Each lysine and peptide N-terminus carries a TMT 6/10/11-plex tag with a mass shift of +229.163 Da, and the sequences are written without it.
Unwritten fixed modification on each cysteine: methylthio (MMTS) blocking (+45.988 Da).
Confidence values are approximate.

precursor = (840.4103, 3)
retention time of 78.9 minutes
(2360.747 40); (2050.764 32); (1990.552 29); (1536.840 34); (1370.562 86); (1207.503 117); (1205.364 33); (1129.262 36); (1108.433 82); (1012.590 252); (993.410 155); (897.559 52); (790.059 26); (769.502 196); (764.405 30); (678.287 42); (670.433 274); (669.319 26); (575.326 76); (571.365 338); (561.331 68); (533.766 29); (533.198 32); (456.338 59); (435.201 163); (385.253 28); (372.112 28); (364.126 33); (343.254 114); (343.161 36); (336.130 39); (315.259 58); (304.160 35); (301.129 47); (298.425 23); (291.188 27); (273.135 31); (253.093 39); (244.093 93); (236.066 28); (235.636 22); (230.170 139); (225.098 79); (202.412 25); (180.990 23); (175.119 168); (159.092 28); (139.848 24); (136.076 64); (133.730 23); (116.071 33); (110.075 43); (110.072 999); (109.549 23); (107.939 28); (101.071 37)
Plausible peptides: {"IIDVVQDHYVDWEQDMER": "99%"}
Molecular formula: C108[13C]4H168N27[15N]O36S
Precursor mass error: +3.5 ppm
Measured neutral mass: 2518.209 Da
Residues whose order the peaks leave open: W12-E13, Q14-D15
Peaks accounted for: y(1) at 175.119; y(2) at 304.160; y(3) at 435.201; y(5) at 678.287; y(7) at 993.410; y(8) at 1108.433; y(9) at 1207.503; y(10) at 1370.562; b(1) at 343.254; b(2) at 456.338; b(3) at 571.365; b(4) at 670.433; b(5) at 769.502; b(6) at 897.559; b(7) at 1012.590; b(8)^2 at 575.326; y(4)-NH3 at 533.198; a(1) at 315.259; internal DH-CO at 225.098; internal QD at 244.093; internal DH at 253.093; internal HY-CO at 273.135; internal HY at 301.129; internal VQD at 343.161; immonium Q at 101.071; immonium H at 110.072; immonium Y at 136.076; immonium W at 159.092; cleaved tag at 230.170

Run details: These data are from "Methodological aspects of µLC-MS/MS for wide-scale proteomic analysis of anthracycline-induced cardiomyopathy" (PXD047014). Species sampled: Oryctolagus cuniculus. Peptides were produced with trypsin as the protease. MS/MS on Q Exactive, fragmentation by HCD.